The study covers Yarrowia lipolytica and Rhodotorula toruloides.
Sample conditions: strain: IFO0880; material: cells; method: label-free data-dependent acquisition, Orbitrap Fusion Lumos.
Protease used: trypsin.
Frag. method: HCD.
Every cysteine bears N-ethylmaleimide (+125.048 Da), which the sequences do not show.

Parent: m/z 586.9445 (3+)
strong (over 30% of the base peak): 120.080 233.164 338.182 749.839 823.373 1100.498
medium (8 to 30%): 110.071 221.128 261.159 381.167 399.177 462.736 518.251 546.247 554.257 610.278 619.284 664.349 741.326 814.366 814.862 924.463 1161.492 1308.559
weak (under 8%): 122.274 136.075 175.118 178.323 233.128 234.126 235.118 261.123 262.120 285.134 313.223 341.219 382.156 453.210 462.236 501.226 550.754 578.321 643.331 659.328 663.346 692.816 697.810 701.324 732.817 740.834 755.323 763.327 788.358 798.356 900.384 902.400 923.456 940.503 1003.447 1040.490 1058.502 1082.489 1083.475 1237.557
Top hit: IFNFHPTNSFTDYR (almost certain, 99%)
Mods: none
Error: -2.6 ppm
Bonds covered: 13 of 13
Termini: one end was not made by the enzyme
Order not fixed by the main ion series: none
What each peak is:
110.071 H immonium
120.080 F immonium
136.075 Y immonium
175.118 y1
233.164 a2
234.126 FN-CO internal
235.118 HP internal
261.159 b2
262.120 FN internal
285.134 FH internal
338.182 y2
399.177 NFH internal
453.210 y3
546.247 FNFH internal
550.754 y9++
554.257 y4
610.278 y10-H2O++
619.284 y10++
659.328 b5
692.816 y11++
701.324 y5
740.834 y12-H2O++
741.326 y12-NH3++
749.839 y12++
788.358 y6
814.366 y13-H2O++
814.862 y13-NH3++
823.373 y13++
902.400 y7
1003.447 y8
1040.490 b9-H2O
1058.502 b9
1082.489 y9-H2O
1083.475 y9-NH3
1100.498 y9
1237.557 y10